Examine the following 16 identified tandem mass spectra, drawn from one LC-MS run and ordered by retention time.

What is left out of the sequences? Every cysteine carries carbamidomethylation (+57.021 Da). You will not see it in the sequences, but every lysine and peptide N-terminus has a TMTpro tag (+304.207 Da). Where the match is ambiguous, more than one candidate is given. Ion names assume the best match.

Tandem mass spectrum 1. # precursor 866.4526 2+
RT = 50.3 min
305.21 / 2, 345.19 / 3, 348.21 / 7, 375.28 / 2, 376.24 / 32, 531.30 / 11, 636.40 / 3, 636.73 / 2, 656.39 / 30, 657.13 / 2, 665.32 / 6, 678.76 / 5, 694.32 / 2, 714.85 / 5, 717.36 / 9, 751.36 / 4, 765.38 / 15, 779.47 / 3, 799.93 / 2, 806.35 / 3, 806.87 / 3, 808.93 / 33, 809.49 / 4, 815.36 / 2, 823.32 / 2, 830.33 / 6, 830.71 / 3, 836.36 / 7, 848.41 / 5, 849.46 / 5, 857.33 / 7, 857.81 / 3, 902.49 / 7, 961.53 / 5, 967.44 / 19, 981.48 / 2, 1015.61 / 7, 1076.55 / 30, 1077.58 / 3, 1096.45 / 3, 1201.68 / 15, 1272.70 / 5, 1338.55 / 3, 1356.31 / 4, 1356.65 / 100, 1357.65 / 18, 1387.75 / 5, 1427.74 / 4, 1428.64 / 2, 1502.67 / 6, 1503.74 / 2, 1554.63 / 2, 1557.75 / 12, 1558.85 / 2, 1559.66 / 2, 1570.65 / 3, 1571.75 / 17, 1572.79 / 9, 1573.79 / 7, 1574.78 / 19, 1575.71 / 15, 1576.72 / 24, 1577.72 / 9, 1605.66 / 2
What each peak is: 531.30: y5; 717.36: y7 +GE; 830.33: y8 +L; 967.44: y9 +H; 1096.45: y10 +E; 1356.65: y12 +PY; 678.76: y12++; 376.24: b1 +A; 636.40: b3 +PY; 765.38: b4 +E; 902.49: b5 +H; 1015.61: b6 +L; 1201.68: b8 +GE; 1272.70: b9 +A; 665.32: b10++ +G; 714.85: b11++ +V; 1557.75: b12 +E; 1338.55: y12-H2O; 656.39: b10-H2O++; 348.21: a1; 1357.65: y12 isotope; 1558.85: b12 isotope
Possible peptides:
1. APYEHLGEAGVER | 99%
Calculated monoisotopic mass: 1730.8912 Da

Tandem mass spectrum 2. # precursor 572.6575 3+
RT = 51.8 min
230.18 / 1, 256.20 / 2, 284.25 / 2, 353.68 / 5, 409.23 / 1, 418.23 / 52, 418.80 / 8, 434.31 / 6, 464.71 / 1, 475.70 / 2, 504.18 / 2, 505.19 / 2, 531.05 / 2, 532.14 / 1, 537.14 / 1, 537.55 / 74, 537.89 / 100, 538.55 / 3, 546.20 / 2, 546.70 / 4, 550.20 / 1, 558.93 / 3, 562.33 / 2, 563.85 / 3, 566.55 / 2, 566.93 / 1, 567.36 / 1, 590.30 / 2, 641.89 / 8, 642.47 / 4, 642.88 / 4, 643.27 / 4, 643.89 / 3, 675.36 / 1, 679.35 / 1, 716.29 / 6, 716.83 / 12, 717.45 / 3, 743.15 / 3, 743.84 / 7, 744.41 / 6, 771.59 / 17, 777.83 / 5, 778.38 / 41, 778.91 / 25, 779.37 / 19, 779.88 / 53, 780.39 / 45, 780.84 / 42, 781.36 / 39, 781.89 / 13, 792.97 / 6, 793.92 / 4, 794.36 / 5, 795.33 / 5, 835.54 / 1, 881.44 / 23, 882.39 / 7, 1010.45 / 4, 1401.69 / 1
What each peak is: 353.68: y3++ +VKR; 418.23: y4++ +E; 641.89: y9++; 434.31: b1 +E; 881.44: b6; 1010.45: b7 +E; 771.59: b9++ +VK; 590.30: y2-NH3; 882.39: b6 isotope
Possible peptides:
1. EAGFGDEVKR | 90%
Calculated monoisotopic mass: 1714.9499 Da

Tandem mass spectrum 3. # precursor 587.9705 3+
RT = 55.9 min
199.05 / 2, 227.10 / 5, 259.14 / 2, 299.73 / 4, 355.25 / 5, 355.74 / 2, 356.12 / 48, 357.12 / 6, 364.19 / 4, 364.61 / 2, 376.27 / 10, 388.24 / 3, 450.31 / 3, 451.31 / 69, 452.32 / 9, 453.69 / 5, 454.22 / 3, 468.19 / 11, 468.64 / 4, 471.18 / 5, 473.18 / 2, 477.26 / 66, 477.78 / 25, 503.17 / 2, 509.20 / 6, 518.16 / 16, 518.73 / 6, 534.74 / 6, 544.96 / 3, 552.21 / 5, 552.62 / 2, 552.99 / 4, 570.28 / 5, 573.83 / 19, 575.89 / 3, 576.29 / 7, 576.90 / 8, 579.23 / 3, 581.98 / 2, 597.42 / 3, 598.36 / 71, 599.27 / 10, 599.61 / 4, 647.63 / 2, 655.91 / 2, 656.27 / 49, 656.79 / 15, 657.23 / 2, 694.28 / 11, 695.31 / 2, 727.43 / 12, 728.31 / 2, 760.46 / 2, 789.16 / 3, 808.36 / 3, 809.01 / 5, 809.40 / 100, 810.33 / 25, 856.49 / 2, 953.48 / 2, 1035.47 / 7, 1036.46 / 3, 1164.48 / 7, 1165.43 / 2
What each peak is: 451.31: y1 +K; 598.36: y2 +F; 299.73: y2++; 727.43: y3 +E; 364.19: y3++; 856.49: y4 +E; 953.48: y5 +P; 477.26: y5++; 534.74: y6++ +D; 376.27: b1 +A; 809.40: b5; 453.69: b6++ +P; 1035.47: b7 +E; 518.16: b7++; 1164.48: b8 +E; 656.27: b9++ +F; 468.19: y5-H2O++; 509.20: b7-H2O++; 573.83: b8-H2O++; 694.28: b4 or y9++; 452.32: y1 isotope; 599.27: y2 isotope; 728.31: y3 isotope; 810.33: b5 isotope; 1036.46: b7 isotope; 1165.43: b8 isotope
Possible peptides:
1. ACGTDPEEFK | 99%
Calculated monoisotopic mass: 1760.8900 Da

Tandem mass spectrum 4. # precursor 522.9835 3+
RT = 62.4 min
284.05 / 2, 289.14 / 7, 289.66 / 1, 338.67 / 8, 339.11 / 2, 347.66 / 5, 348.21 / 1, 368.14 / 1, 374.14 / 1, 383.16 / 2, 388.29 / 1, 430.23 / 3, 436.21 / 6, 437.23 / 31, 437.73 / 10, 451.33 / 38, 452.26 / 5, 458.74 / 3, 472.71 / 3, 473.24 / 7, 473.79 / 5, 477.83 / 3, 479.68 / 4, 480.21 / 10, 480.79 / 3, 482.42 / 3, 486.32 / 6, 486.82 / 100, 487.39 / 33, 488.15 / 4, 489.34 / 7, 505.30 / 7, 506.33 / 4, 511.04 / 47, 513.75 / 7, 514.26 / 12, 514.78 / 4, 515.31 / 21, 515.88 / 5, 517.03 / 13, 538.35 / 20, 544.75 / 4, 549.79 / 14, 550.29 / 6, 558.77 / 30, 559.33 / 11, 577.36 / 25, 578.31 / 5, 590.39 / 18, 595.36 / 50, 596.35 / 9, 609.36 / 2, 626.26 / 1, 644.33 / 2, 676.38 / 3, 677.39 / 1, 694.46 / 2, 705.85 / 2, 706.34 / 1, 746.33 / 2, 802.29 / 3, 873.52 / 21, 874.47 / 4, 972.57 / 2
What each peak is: 451.33: y1 +K; 538.35: y2 +S; 595.36: y3 +G; 694.46: y4 +V; 383.16: y5++ +A; 489.34: y7++ +PD; 590.39: b3 +VSV; 873.52: b6 +PDA; 437.23: b6++; 972.57: b7 +V; 486.82: b7++; 515.31: b8++ +G; 558.77: b9++ +S; 577.36: y3-H2O; 480.21: y7-H2O++; 477.83: b7-H2O++; 549.79: b9-H2O++; 517.03: prec-H2O+++; 452.26: y1 isotope; 596.35: y3 isotope; 874.47: b6 isotope
Possible peptides:
1. VSVPDAVGSK | 99%
Calculated monoisotopic mass: 1565.9274 Da

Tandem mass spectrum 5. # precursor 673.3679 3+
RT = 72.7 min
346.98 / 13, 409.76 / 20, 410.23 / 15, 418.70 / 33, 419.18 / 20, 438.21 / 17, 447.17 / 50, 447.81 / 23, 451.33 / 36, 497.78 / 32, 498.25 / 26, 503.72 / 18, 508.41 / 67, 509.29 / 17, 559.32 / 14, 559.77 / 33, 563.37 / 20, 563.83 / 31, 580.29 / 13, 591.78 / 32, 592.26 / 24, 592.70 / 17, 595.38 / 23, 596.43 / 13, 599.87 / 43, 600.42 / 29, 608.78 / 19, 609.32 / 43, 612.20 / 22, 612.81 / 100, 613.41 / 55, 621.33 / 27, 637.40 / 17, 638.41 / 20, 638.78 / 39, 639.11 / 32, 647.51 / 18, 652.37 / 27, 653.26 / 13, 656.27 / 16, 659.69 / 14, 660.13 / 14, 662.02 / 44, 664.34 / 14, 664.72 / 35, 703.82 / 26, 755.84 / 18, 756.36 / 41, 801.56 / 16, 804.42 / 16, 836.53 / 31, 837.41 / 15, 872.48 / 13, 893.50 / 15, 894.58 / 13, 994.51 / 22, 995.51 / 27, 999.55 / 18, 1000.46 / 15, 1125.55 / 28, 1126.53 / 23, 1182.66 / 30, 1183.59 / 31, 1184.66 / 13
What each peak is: 451.33: y1 +K; 508.41: y2 +G; 595.38: y3 +S; 652.37: y4 +G; 836.53: y6 +PS; 893.50: y7 +G; 447.17: y7++; 994.51: b6; 1125.55: b7 +M; 563.37: b7++; 1182.66: b8 +G; 591.78: b8++; 756.36: b12++; 509.29: y2 isotope; 653.26: y4 isotope; 837.41: y6 isotope; 1126.53: b7 isotope
Possible peptides:
1. QEFTAIMGPSGSGK | 99%
Calculated monoisotopic mass: 2017.0800 Da

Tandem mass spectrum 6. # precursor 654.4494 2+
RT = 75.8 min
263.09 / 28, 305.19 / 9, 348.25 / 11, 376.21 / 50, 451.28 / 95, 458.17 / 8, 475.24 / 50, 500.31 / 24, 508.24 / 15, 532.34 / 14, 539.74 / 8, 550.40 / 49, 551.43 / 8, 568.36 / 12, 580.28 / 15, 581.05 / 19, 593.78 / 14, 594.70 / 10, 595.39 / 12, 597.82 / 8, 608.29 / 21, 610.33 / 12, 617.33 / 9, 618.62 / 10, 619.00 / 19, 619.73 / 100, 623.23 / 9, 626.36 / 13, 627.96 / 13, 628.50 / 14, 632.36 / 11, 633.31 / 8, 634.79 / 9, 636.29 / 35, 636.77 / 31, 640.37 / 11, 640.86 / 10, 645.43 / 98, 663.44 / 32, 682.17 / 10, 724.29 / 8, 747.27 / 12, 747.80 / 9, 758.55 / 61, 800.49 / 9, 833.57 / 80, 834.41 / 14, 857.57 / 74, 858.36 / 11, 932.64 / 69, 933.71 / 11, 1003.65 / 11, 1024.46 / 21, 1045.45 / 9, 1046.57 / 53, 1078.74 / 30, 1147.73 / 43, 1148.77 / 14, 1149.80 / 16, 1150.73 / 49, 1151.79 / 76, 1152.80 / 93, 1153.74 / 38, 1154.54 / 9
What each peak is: 451.28: y1 +K; 550.40: y2 +V; 663.44: y3 +L; 833.57: y5 +GL; 932.64: y6 +V; 376.21: b1 +A; 475.24: b2 +V; 532.34: b3 +G; 758.55: b5 +LL; 857.57: b6 +V; 348.25: a1; 551.43: y2 isotope; 834.41: y5 isotope; 933.71: y6 isotope
Possible peptides:
1. AVGLLVK | 99%
Calculated monoisotopic mass: 1306.8834 Da

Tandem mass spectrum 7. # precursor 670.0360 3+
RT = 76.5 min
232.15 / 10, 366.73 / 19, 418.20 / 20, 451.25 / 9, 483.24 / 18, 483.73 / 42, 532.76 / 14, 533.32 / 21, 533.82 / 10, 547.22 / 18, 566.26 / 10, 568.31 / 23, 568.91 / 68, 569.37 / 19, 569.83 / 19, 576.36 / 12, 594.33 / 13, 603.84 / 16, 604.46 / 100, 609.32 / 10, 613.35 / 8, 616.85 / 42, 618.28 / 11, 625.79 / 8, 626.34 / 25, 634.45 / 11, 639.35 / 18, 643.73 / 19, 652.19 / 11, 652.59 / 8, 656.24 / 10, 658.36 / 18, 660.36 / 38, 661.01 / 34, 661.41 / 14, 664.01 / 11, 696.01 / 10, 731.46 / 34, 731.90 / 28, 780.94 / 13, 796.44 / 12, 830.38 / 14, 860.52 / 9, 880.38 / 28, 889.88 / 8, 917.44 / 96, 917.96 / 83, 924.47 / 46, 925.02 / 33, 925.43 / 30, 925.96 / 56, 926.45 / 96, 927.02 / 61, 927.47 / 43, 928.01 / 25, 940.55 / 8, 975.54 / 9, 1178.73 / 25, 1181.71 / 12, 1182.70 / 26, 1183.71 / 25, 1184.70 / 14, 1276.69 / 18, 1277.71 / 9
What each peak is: 547.22: y5; 618.28: y6 +A; 830.38: y8 +VL; 1276.69: y11 +PYW; 576.36: b3 +AAE; 1178.73: b7; 696.01: b9++ +VL; 731.90: b10++ +A; 780.94: b11++ +V; 917.44: b14++ +SAD; 975.54: b6-NH3
Possible peptides:
1. AAERPYWVLAVSADR | 90%
Calculated monoisotopic mass: 2007.0862 Da

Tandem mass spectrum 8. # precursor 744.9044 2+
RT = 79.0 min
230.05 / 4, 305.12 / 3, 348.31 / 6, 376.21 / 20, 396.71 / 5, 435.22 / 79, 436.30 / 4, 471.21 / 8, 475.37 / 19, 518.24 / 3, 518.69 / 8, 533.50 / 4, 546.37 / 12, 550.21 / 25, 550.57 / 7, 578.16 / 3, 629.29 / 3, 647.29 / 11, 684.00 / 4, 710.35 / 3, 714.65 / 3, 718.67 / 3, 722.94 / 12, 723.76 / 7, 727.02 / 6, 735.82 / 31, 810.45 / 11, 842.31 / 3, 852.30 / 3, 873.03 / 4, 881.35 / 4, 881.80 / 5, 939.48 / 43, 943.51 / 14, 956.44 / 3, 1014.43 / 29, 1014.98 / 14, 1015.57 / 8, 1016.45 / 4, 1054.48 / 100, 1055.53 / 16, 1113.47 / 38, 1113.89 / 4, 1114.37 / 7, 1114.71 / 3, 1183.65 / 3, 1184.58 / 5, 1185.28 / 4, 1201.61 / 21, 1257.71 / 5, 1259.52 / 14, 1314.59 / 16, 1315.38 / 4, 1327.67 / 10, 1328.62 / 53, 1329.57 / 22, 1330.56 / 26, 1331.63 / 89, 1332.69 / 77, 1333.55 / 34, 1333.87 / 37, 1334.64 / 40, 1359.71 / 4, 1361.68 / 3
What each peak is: 435.22: y3 +FLR; 550.21: y4 +D; 842.31: y6 +YE; 943.51: y7 +T; 1014.43: y8 +A; 1113.47: y9 +V; 376.21: b1 +A; 475.37: b2 +V; 546.37: b3 +A; 647.29: b4 +T; 810.45: b5 +Y; 939.48: b6 +E; 1054.48: b7 +D; 1201.61: b8 +F; 1314.59: b9 +L; 629.29: b4-H2O; 1183.65: b8-H2O; 1184.58: b8-NH3; 348.31: a1; 518.24: a3; 735.82: prec-H2O++; 436.30: y3 isotope; 1055.53: b7 isotope
Possible peptides:
1. AVATYEDFLR | 99%
Calculated monoisotopic mass: 1487.7945 Da

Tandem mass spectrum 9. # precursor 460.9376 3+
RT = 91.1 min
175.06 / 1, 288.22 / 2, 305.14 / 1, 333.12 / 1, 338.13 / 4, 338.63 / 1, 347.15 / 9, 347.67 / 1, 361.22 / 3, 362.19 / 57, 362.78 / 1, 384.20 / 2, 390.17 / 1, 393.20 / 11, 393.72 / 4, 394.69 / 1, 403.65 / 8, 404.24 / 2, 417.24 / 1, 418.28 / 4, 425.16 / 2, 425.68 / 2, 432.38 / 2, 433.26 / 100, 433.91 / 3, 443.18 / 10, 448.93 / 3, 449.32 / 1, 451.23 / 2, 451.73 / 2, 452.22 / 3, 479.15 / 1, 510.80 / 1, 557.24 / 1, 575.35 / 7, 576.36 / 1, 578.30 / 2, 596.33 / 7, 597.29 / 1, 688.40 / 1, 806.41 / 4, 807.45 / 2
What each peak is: 361.22: y2 +WR; 575.35: y4 +LT; 288.22: y4++; 393.20: y6++ +PL; 452.22: b1 +F; 596.33: b3 +GS; 347.15: b4++ +P; 806.41: b5 +L; 403.65: b5++; 384.20: y6-H2O++; 338.13: b4-H2O++; 576.36: y4 isotope; 597.29: b3 isotope; 807.45: b5 isotope
Possible peptides:
1. FGSPLLTWR | 90%
Calculated monoisotopic mass: 1379.7886 Da

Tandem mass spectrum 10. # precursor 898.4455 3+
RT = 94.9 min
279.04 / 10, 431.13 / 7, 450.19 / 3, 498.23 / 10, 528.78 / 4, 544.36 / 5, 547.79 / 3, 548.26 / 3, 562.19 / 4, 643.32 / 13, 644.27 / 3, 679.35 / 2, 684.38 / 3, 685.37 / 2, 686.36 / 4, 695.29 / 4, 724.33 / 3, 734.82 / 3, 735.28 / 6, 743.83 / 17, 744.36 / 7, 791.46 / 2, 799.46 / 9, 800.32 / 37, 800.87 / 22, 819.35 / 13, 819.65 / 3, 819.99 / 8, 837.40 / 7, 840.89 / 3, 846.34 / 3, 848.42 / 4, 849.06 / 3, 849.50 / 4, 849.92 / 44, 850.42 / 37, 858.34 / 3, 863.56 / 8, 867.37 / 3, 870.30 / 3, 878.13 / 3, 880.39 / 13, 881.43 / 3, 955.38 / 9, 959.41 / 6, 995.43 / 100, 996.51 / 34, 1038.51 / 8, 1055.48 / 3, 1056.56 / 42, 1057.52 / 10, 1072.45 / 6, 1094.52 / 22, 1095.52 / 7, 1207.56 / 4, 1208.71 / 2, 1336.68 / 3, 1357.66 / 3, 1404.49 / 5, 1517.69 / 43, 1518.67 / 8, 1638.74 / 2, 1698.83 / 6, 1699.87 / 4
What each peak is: 450.19: y4; 735.28: y7 +GDL; 995.43: y9 +PY; 498.23: y9++; 1094.52: y10 +V; 547.79: y10++; 1207.56: y11 +I; 1336.68: y12 +E; 819.35: y15++ +PGF; 695.29: b4; 955.38: b6 +PY; 1056.56: b7 +T; 1357.66: b10 +PGF; 743.83: b11++ +E; 800.32: b12++ +I; 1698.83: b13 +V; 849.92: b13++; 880.39: y8-H2O; 1038.51: b7-H2O; 734.82: b11-H2O++; 791.46: b12-H2O++; 840.89: b13-H2O++; 996.51: y9 isotope; 1057.52: b7 isotope; 1095.52: y10 isotope; 1208.71: y11 isotope; 1699.87: b13 isotope
Possible peptides:
1. ADFGPYTPGFEIVPYGDLGAM[Oxidation]R | 90%
Calculated monoisotopic mass: 2692.3168 Da

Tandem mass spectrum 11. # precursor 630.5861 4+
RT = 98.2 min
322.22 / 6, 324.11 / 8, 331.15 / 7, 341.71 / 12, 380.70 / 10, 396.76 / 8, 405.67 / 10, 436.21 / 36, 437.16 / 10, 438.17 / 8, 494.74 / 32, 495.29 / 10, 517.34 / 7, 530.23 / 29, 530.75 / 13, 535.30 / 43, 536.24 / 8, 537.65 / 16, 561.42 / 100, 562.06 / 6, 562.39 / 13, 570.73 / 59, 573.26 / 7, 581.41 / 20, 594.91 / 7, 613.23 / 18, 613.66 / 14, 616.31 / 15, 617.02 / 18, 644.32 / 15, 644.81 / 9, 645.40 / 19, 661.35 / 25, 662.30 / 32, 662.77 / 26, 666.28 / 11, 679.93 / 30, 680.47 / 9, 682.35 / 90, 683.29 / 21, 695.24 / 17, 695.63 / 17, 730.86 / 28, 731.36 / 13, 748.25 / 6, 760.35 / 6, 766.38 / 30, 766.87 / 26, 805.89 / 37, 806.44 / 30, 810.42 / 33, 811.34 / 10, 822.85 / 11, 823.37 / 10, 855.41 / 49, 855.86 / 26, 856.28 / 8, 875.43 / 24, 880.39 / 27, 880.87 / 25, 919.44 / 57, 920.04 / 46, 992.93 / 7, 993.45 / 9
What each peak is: 322.22: y2 +FR; 436.21: y3 +N; 535.30: y4 +V; 682.35: y5 +F; 341.71: y5++; 810.42: y6 +Q; 617.02: y10++; 666.28: y11++ +V; 730.86: y12++ +E; 766.38: y13++ +A; 822.85: y14++ +L; 880.39: y15++ +D; 661.35: b4; 331.15: b4++; 760.35: b5 +V; 875.43: b6 +D; 594.91: b9++ +LAE; 644.81: b10++ +V; 679.93: b11++ +A; 748.25: b12++ +H; 805.89: b13++ +D; 855.41: b14++ +V; 919.44: b15++ +Q; 993.45: b16++ +F; 517.34: y4-H2O; 581.41: y9++ or y15-H2O+++; 437.16: y3 isotope; 536.24: y4 isotope; 683.29: y5 isotope; 811.34: y6 isotope
Possible peptides:
1. AADVVDLAEVAHDVQFVNFR | 99%
Calculated monoisotopic mass: 2518.3141 Da

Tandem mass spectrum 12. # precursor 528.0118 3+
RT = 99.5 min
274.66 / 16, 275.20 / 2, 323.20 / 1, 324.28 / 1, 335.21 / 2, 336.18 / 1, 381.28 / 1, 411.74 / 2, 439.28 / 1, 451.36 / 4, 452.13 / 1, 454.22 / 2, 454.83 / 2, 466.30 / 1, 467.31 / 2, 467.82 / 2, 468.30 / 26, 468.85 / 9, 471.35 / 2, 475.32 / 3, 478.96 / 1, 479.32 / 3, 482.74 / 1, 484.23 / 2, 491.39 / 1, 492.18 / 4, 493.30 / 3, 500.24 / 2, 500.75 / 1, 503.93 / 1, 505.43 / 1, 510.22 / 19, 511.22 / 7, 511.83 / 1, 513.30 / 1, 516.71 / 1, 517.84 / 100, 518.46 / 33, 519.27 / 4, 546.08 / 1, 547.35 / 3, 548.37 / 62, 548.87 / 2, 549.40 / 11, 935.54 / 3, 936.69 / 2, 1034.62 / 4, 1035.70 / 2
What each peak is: 451.36: y1 +K; 548.37: y2 +P; 274.66: y2++; 454.22: y5++ +FLV; 475.32: b2 +GL; 935.54: b6; 468.30: b6++; 1034.62: b7 +V; 517.84: b7++; 936.69: b6 isotope; 1035.70: b7 isotope
Possible peptides:
1. GLSLFLVPK | 99%
Calculated monoisotopic mass: 1581.0151 Da

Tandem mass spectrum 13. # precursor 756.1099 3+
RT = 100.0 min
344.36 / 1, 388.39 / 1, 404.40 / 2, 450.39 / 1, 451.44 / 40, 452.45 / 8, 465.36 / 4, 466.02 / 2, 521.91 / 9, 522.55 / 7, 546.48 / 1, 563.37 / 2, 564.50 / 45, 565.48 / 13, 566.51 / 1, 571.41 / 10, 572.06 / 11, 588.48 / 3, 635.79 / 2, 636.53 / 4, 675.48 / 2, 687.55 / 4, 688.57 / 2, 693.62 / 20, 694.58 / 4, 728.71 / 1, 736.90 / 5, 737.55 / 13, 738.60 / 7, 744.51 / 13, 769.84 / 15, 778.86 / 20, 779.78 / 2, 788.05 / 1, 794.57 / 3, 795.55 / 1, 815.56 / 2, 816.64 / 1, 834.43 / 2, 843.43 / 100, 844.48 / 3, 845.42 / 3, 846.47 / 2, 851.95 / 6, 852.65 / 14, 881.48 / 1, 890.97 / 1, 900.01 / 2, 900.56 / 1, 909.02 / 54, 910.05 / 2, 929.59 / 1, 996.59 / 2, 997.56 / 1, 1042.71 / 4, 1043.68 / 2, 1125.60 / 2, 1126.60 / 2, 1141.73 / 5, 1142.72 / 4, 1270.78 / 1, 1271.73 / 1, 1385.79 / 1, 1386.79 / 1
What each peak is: 451.44: y1 +K; 564.50: y2 +L; 794.57: y4 +TE; 1125.60: y7 +EDS; 563.37: y7++; 404.40: b1 +V; 588.48: b3 +AL; 687.55: b4 +V; 815.56: b5 +Q; 465.36: b6++ +N; 1042.71: b7 +L; 521.91: b7++; 1141.73: b8 +V; 571.41: b8++; 736.90: b11++ +EDS; 851.95: b13++ +TE; 675.48: y3-H2O; 778.86: b12-H2O++; 843.43: b13-H2O++; 693.62: y3 or b10++; 452.45: y1 isotope; 565.48: y2 isotope; 688.57: b4 isotope; 795.55: y4 isotope; 816.64: b5 isotope; 1043.68: b7 isotope; 1126.60: y7 isotope
Possible peptides:
1. VALVQNLVEDSTELK | 99%
Calculated monoisotopic mass: 2265.3077 Da

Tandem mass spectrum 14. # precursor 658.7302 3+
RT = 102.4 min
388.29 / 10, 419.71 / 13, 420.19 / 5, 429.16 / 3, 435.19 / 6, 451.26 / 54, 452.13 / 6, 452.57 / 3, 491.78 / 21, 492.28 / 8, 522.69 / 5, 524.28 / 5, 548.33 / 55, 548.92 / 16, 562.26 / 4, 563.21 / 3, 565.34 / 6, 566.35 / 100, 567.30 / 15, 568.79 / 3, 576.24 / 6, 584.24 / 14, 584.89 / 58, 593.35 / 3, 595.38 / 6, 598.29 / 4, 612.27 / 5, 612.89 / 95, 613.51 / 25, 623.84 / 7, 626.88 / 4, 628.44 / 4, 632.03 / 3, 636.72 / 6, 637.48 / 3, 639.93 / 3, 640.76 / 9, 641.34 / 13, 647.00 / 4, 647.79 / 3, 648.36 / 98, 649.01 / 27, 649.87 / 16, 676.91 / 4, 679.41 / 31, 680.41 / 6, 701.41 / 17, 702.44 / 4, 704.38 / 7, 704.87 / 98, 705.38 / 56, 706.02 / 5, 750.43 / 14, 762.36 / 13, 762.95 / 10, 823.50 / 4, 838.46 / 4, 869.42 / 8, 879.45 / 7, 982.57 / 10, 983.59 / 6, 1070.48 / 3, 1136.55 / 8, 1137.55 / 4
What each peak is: 451.26: y1 +K; 566.35: y2 +D; 679.41: y3 +L; 750.43: y4 +A; 879.45: y5 +E; 701.41: b4; 869.42: b6 +PA; 435.19: b6++; 982.57: b7 +L; 491.78: b7++; 548.33: b8++ +L; 612.89: b9++ +E; 648.36: b10++ +A; 704.87: b11++ +L; 762.36: b12++ +D; 452.13: y1 isotope; 567.30: y2 isotope; 680.41: y3 isotope; 702.44: b4 isotope; 983.59: b7 isotope
Possible peptides:
1. GPELPALLEALDK | 99%
Calculated monoisotopic mass: 1973.1694 Da

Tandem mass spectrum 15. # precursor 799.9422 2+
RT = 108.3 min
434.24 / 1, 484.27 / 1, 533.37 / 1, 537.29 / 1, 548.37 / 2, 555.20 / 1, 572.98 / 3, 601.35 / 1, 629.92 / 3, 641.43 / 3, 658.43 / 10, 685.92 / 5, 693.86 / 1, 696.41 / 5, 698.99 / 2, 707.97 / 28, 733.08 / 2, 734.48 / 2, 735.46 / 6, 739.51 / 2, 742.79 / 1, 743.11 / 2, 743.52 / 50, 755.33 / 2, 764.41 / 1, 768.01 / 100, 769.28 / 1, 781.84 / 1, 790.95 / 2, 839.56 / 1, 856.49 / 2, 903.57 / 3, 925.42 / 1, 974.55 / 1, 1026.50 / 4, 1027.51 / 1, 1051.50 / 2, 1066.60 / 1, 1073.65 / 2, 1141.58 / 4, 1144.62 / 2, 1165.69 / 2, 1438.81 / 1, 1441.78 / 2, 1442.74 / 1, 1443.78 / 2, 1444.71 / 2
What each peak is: 548.37: y4; 903.57: y7 +LLE; 696.41: b3 +EFD; 790.95: prec-H2O++
Possible peptides:
1. EFDLLEM[Oxidation]LLR | 90%
Calculated monoisotopic mass: 1597.8710 Da

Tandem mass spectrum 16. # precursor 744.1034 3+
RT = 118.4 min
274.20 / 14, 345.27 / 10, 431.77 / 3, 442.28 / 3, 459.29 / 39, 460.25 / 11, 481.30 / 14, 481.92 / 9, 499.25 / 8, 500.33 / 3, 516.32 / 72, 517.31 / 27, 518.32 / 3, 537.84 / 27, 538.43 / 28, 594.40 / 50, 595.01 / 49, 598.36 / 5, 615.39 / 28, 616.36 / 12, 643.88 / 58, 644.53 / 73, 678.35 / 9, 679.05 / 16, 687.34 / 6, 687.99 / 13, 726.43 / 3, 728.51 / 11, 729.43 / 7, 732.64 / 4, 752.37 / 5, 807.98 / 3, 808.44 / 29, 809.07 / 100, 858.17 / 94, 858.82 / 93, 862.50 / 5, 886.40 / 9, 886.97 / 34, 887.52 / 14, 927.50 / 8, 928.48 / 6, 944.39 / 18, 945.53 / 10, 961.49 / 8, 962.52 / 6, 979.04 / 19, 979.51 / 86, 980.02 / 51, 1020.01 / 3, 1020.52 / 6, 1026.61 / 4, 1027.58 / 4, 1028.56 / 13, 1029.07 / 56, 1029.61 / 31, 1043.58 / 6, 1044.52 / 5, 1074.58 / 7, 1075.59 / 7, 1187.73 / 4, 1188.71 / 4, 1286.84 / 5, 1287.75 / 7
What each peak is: 274.20: y2 +VR; 345.27: y3 +A; 459.29: y4 +N; 516.32: y5 +G; 615.39: y6 +V; 728.51: y7 +L; 944.39: y9 +SE; 1043.58: y10 +V; 862.50: b5; 961.49: b6 +V; 481.30: b6++; 1074.58: b7 +L; 537.84: b7++; 1187.73: b8 +L; 594.40: b8++; 1286.84: b9 +V; 643.88: b9++; 687.34: b10++ +S; 808.44: b12++ +EL; 858.17: b13++ +V; 886.97: b14++ +G; 979.51: b16++ +NA; 1029.07: b17++ +V; 442.28: y4-NH3; 499.25: y5-NH3; 598.36: y6-NH3; 927.50: y9-NH3; 1026.61: y10-NH3; 678.35: b10-H2O++; 460.25: y4 isotope; 500.33: y5-NH3 isotope; 517.31: y5 isotope; 616.36: y6 isotope; 945.53: y9 isotope; 962.52: b6 isotope; 1188.71: b8 isotope
Possible peptides:
1. LTEDVVLLVSELVGNAVR | 90%
Calculated monoisotopic mass: 2229.2905 Da

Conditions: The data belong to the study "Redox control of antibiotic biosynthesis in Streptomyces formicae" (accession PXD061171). The sample is from Streptomyces formicae. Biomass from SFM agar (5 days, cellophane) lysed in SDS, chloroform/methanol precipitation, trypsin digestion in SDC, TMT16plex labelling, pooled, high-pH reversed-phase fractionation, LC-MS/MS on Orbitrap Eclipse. The sample: material: whole-cell biomass; medium: SFM agar; time: 5 days growth. For digestion, trypsin was used. Run on Orbitrap Eclipse, fragmented with CID. Fragment m/z values are accurate only to about 0.5.